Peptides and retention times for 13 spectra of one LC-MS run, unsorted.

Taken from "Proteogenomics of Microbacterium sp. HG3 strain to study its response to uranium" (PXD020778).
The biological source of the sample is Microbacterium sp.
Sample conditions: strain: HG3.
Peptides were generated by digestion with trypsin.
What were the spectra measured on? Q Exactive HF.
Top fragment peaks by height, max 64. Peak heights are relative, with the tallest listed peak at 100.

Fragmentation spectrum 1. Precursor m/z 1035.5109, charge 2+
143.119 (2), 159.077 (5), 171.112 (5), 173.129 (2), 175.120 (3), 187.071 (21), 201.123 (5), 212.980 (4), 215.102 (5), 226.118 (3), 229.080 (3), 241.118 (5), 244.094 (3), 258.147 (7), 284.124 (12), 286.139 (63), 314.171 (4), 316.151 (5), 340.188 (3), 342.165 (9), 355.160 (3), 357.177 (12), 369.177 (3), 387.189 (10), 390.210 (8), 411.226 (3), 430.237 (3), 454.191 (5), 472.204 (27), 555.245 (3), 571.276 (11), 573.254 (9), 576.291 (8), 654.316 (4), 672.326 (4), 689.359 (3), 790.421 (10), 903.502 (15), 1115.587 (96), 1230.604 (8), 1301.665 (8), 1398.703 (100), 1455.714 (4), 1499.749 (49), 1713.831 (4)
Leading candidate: DAVADVTPADPDITLWTNR (secure, 99%)
Matched peaks: 143.119 = int AV-CO | 159.077 = a2 | 171.112 = int AV | 173.129 = int VT-CO | 175.120 = y1 | 187.071 = b2 | 201.123 = int VT | 215.102 = int DV | 258.147 = a3 | 284.124 = int PAD | 286.139 = b3 | 316.151 = int DVT | 357.177 = b4 | 387.189 = int ADVT | 390.210 = y3 | 454.191 = b5-H2O | 472.204 = b5 | 571.276 = b6 | 576.291 = y4 | 654.316 = b7-H2O | 672.326 = b7 | 790.421 = y6 | 903.502 = y7 | 1115.587 = y9 | 1230.604 = y10 | 1301.665 = y11 | 1398.703 = y12 | 1499.749 = y13 | 1713.831 = y15
Eluted at 90.6 min

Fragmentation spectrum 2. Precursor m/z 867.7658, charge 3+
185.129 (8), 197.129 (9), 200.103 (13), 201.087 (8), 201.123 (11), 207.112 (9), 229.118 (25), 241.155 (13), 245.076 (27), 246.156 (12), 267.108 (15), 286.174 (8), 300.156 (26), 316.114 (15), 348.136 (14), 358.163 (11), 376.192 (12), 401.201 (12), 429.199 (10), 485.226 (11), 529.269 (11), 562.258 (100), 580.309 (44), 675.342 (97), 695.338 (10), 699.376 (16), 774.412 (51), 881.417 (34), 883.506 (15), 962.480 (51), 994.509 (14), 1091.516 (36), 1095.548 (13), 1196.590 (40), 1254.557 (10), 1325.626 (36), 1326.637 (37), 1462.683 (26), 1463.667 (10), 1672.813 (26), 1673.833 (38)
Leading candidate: TALDEAQLSPLHETTLWDYLER (secure, 99%)
Matched peaks: 286.174 = b3 | 300.156 = int ALD | 316.114 = int DEA | 401.201 = b4 | 429.199 = int ALDE | 580.309 = y4 | 695.338 = y5 | 881.417 = y6 | 994.509 = y7 | 1095.548 = y8 | 1196.590 = y9 | 1325.626 = y10 | 1326.637 = y10 isotope | 1462.683 = y11 | 1672.813 = y13
Eluted at 99.4 min

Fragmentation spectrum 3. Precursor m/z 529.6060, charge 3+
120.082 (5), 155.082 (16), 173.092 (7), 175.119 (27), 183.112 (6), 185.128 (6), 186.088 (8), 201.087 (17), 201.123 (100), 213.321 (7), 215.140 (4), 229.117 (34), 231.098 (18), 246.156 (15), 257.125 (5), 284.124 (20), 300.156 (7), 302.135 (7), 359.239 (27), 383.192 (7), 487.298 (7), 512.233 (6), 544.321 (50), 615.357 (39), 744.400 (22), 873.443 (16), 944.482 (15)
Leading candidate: DLATEIAEEAGQLAR (secure, 99%)
Matched peaks: 155.082 = int AT-H2O | 173.092 = int AT | 175.119 = y1 | 185.128 = int LA | 186.088 = int GQ | 201.087 = int AE | 201.123 = a2 | 229.117 = b2 | 231.098 = int TE | 246.156 = y2 | 257.125 = int AGQ | 284.124 = int ATE-H2O | 300.156 = b3 | 302.135 = int ATE | 359.239 = y3 | 383.192 = b4-H2O | 487.298 = y4 | 512.233 = b5-H2O | 544.321 = y5 | 615.357 = y6 | 744.400 = y7 | 873.443 = y8 | 944.482 = y9
Eluted at 110.3 min

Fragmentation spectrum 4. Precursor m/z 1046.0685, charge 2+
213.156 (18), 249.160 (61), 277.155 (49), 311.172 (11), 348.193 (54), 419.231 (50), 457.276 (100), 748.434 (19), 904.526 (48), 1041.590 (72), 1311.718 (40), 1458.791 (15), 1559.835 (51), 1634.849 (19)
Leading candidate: YIAALTFGNVHGVYKPGGVK (secure, 99%)
Matched peaks: 249.160 = a2 | 277.155 = b2 | 311.172 = int PGGV | 348.193 = b3 | 419.231 = b4 | 457.276 = y5 | 748.434 = y7 | 904.526 = y9 | 1041.590 = y10 | 1311.718 = y13 | 1458.791 = y14 | 1559.835 = y15 | 1634.849 = b15
Eluted at 51.2 min

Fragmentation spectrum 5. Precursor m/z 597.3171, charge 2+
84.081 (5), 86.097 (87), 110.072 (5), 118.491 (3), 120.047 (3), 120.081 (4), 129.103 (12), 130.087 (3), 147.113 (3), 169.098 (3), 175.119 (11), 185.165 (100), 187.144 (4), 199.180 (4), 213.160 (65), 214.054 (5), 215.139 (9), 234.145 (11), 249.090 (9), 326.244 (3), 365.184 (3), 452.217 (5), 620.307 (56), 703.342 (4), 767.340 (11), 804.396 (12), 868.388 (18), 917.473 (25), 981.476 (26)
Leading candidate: VILTM(+15.99)PASMSK (secure, 99%)
Matched peaks: 84.081 = immonium K-NH3 | 86.097 = immonium L/I | 129.103 = y1-H2O | 130.087 = y1-NH3 | 147.113 = y1 | 169.098 = int PA | 185.165 = a2 | 187.144 = int LT-CO | 213.160 = b2 | 215.139 = int LT | 234.145 = y2 | 249.090 = int TM(+15.99) | 326.244 = b3 | 365.184 = y3 | 452.217 = y4 | 620.307 = y6 | 703.342 = y7-CH4SO | 767.340 = y7 | 804.396 = y8-CH4SO | 868.388 = y8 | 917.473 = y9-CH4SO | 981.476 = y9
Eluted at 31.3 min

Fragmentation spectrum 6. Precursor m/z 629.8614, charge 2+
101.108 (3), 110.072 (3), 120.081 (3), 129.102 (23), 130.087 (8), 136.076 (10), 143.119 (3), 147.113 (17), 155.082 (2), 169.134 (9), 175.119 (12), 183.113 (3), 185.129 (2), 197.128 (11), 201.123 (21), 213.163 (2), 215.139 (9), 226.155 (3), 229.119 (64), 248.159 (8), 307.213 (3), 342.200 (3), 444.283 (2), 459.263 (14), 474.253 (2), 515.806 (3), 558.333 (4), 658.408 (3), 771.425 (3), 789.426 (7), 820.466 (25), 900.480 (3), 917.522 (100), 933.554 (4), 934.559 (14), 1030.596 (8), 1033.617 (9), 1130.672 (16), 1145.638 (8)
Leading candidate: IDLPGYRPVTK (secure, 98%)
Matched peaks: 101.108 = immonium K | 129.102 = y1-H2O | 130.087 = y1-NH3 | 136.076 = immonium Y | 147.113 = y1 | 155.082 = int PG | 169.134 = int PV-CO | 197.128 = int PV | 201.123 = a2 | 229.119 = b2 | 248.159 = y2 | 342.200 = b3 | 444.283 = y4 | 459.263 = y8^2 | 515.806 = y9^2 | 820.466 = y7 | 917.522 = y8 | 1030.596 = y9 | 1145.638 = y10
Eluted at 36.3 min

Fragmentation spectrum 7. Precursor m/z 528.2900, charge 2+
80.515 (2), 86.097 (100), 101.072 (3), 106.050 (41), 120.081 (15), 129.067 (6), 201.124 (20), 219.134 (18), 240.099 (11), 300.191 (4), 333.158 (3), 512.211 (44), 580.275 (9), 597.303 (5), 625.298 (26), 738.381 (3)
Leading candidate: (-17.03)-QQTNGLLVLS (secure, 99%)
Matched peaks: 86.097 = immonium L/I | 101.072 = immonium Q | 106.050 = y1 | 201.124 = y2-H2O | 219.134 = y2 | 240.099 = b2 | 300.191 = y3-H2O | 512.211 = b5 | 597.303 = a6 | 625.298 = b6 | 738.381 = b7
Eluted at 117.5 min

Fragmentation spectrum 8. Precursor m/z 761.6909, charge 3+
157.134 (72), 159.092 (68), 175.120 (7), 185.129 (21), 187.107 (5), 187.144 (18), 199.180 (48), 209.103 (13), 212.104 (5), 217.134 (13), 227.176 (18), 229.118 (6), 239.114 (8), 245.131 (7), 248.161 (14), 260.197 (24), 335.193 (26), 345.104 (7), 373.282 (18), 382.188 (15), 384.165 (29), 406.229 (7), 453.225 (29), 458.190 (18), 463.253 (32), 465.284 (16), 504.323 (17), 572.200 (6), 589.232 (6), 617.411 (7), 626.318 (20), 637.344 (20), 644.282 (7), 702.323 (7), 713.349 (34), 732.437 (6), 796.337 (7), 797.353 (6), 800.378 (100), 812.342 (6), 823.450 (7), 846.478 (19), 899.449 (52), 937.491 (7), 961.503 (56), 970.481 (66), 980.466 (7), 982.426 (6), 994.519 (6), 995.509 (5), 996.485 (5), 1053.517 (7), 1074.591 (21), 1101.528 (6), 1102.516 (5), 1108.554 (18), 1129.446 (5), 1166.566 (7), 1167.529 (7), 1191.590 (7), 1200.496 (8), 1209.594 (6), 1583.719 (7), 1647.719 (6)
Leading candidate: ALPFHAPMDWM(+15.99)AVSSYGASTK (probable, 85%); ALPFHAPM(+15.99)DWMAVSSYGASTK (outside chance, 10%)
The site of the modification is ambiguous.
Matched peaks, taking the likeliest candidate: 157.134 = a2 | 159.092 = y3-H2O^2 | 185.129 = b2 | 187.107 = int VS | 209.103 = int HA | 217.134 = int PF-CO | 245.131 = int PF | 248.161 = y2 | 335.193 = y3 | 382.188 = int PFH | 406.229 = y4 | 453.225 = int PFHA | 463.253 = y5 | 626.318 = y6 | 637.344 = b6 | 713.349 = y7 | 800.378 = y8 | 899.449 = y9 | 970.481 = y10 | 980.466 = b9 | 1053.517 = y11-CH4SO
Further peaks fit a co-eluting peptide: IITHPNFNGNTLDNDIMLIK/3 at m/z 761.73, with 227.176 = b2 | 260.197 = y2 | 373.282 = y3 | 465.284 = b4 | 504.323 = y4 | 732.437 = y6 | 823.450 = b7 | 846.478 = y7 | 937.491 = b8 | 961.503 = y8 | 1074.591 = y9 | 1108.554 = b10
Eluted at 75.6 min

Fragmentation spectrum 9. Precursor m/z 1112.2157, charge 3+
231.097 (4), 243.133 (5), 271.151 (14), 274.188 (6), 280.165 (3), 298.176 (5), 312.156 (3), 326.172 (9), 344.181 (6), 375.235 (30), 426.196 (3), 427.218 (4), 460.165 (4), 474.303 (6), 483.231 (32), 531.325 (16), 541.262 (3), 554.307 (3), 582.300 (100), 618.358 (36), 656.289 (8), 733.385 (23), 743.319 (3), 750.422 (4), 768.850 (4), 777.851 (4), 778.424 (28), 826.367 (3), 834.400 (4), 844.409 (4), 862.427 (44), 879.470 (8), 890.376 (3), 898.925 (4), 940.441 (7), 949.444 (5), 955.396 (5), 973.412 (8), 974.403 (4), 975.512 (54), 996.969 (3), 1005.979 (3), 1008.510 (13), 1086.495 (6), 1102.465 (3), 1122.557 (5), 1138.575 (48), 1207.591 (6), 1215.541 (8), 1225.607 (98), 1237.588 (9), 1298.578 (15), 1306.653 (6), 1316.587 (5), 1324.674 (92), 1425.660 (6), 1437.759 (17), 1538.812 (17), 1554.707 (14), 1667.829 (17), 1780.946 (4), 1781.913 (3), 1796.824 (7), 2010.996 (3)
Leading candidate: RNPDVPVTENDSTELETIVSYIEDSGVTVR (secure, 99%)
Matched peaks: 231.097 = int TE | 243.133 = int EL | 271.151 = b2 | 274.188 = y2 | 280.165 = int PVT-H2O | 298.176 = int PVT | 312.156 = int PDV | 326.172 = int TEL-H2O | 344.181 = int TEL | 375.235 = y3 | 426.196 = int NPDV | 427.218 = int PVTE | 460.165 = int TEND | 474.303 = y4 | 483.231 = b4 | 531.325 = y5 | 541.262 = int PVTEN | 554.307 = a5 | 582.300 = b5 | 618.358 = y6 | 656.289 = int PVTEND | 733.385 = y7 | 750.422 = a7 | 768.850 = b14-H2O^2 | 777.851 = b14^2 | 778.424 = b7 | 834.400 = b15^2 | 844.409 = y8-H2O | 862.427 = y8 | 879.470 = b8 | 898.925 = b16^2 | 940.441 = b17-H2O^2 | 949.444 = b17^2 | 975.512 = y9 | 1005.979 = b18^2 | 1008.510 = b9 | 1122.557 = b10 | 1138.575 = y10 | 1207.591 = y11-H2O | 1225.607 = y11 | 1237.588 = b11 | 1306.653 = y12-H2O | 1324.674 = y12 | 1425.660 = b13 | 1437.759 = y13 | 1538.812 = y14 | 1554.707 = b14 | 1667.829 = parent^2 | 1780.946 = y16 | 1796.824 = b16
Eluted at 117.6 min

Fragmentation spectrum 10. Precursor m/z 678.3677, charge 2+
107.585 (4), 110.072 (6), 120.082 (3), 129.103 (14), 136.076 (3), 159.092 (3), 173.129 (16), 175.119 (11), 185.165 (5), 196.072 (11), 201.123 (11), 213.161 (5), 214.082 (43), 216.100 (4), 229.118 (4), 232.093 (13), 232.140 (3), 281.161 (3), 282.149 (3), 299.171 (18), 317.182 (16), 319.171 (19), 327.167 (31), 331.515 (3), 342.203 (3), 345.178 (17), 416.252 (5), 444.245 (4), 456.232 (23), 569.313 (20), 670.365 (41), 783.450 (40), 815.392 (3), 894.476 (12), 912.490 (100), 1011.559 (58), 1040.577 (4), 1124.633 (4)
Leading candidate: GSSLVELTLHSGR (secure, 99%)
Matched peaks: 110.072 = immonium H | 173.129 = int SL-CO | 175.119 = y1 | 185.165 = int LV-CO | 201.123 = int SL | 213.161 = int LV | 214.082 = b3-H2O | 229.118 = int VE | 232.093 = b3 | 232.140 = y2 | 317.182 = a4 | 319.171 = y3 | 327.167 = b4-H2O | 342.203 = int LVE | 345.178 = b4 | 416.252 = a5 | 444.245 = b5 | 456.232 = y4 | 569.313 = y5 | 670.365 = y6 | 783.450 = y7 | 894.476 = y8-H2O | 912.490 = y8 | 1011.559 = y9 | 1124.633 = y10
Eluted at 43.5 min

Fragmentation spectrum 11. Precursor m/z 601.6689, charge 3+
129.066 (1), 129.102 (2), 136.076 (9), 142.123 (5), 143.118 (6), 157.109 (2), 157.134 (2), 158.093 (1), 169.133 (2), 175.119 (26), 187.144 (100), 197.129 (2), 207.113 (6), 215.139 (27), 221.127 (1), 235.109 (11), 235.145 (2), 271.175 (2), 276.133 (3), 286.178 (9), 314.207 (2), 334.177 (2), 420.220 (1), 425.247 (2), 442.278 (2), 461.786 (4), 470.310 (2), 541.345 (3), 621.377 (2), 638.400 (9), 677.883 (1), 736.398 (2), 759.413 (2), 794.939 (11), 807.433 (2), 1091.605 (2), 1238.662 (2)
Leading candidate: TIAYVFADAGRPVPGLR (secure, 99%)
Matched peaks: 129.066 = int AG | 136.076 = immonium Y | 157.109 = y1-H2O | 158.093 = y1-NH3 | 175.119 = y1 | 187.144 = a2 | 197.129 = b2-H2O | 207.113 = int AY-CO | 215.139 = b2 | 235.109 = int AY | 271.175 = y5^2 | 286.178 = b3 | 334.177 = int AYV | 425.247 = y4-NH3 | 442.278 = y4 | 461.786 = y9^2 | 541.345 = y5 | 621.377 = y6-NH3 | 638.400 = y6 | 677.883 = y13^2 | 759.413 = y14^2 | 794.939 = y15^2 | 1091.605 = y11-NH3 | 1238.662 = y12-NH3
Eluted at 65.9 min

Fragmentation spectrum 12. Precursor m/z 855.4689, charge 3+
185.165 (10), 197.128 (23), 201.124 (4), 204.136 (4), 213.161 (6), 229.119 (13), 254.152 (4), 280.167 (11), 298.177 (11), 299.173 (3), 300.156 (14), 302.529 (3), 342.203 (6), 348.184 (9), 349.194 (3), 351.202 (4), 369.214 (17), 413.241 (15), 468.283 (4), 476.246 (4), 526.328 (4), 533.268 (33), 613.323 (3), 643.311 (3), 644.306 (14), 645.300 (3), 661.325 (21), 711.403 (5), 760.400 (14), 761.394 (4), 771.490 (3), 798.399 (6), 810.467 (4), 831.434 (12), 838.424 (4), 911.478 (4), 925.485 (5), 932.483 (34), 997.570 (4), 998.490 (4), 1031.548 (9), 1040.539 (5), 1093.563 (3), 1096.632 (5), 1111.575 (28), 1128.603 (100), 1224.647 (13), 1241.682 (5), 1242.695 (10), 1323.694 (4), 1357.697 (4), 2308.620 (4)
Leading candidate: IDLALGQVDDALVIPVTAVQGGAGSGK (secure, 99%)
Matched peaks: 185.165 = int LV-CO | 197.128 = int PV | 201.124 = a2 | 204.136 = y2 | 213.161 = int LV | 229.119 = b2 | 280.167 = int PVT-H2O | 298.177 = int PVT | 299.173 = int LGQ | 300.156 = int DLA | 342.203 = b3 | 348.184 = y4 | 369.214 = int PVTA | 413.241 = b4 | 468.283 = int PVTAV | 476.246 = y6 | 526.328 = b5 | 533.268 = y7 | 643.311 = y8-H2O | 644.306 = y8-NH3 | 661.325 = y8 | 711.403 = b7 | 760.400 = y9 | 810.467 = b8 | 831.434 = y10 | 925.485 = b9 | 932.483 = y11 | 1031.548 = y12 | 1040.539 = b10 | 1093.563 = b11-H2O | 1111.575 = b11 | 1128.603 = y13 | 1224.647 = b12 | 1241.682 = y14 | 1323.694 = b13
Eluted at 107.8 min

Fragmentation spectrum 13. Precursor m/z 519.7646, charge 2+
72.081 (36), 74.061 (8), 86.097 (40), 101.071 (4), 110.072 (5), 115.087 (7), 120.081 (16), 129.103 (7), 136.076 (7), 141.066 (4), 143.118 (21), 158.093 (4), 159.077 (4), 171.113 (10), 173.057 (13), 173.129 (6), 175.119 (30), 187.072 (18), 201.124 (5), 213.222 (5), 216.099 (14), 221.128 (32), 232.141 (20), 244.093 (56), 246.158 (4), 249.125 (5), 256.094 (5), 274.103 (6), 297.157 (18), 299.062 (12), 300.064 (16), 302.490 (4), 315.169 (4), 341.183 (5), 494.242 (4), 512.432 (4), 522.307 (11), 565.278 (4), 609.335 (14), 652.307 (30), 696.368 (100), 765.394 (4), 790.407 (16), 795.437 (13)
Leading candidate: GDAVSSYLAR (secure, 99%)
Matched peaks: 72.081 = immonium V | 86.097 = immonium L/I | 136.076 = immonium Y | 143.118 = int AV-CO | 158.093 = y1-NH3 | 159.077 = int DA-CO | 171.113 = int AV | 173.057 = b2 | 175.119 = y1 | 187.072 = int DA | 216.099 = a3 | 244.093 = b3 | 246.158 = y2 | 522.307 = y4 | 609.335 = y5 | 696.368 = y6 | 795.437 = y7
Eluted at 37.0 min